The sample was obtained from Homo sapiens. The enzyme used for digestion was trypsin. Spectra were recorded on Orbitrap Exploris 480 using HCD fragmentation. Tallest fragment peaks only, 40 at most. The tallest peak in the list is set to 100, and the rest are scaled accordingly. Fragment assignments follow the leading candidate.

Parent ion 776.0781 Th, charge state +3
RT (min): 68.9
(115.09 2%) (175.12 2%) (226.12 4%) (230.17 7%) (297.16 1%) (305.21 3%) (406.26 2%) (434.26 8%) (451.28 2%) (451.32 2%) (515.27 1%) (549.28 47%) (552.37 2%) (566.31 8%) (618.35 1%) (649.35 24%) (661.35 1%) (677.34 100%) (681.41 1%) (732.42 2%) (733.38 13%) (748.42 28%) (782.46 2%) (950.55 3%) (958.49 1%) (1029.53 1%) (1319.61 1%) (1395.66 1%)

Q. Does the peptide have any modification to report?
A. Yep: a TMTpro tag on the N-terminus, oxidation on M10 and a TMTpro tag on K16.

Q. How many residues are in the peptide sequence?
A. Length: 16 residues.

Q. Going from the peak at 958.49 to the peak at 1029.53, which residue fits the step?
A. They sit 71.04 apart, and that matches alanine (A) (residue mass 71.04).

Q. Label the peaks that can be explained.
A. cleaved tag 305.21; y1 451.32; y2 552.37; b3 618.35; y9++ 649.35; y3 681.41; b4 733.38; y4 782.46; y6 950.55; b6 958.49; b7 1029.53

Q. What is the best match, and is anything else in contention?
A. [TMTpro]-QNADPQAVTM[Oxidation]PATETK[TMTpro] 0.99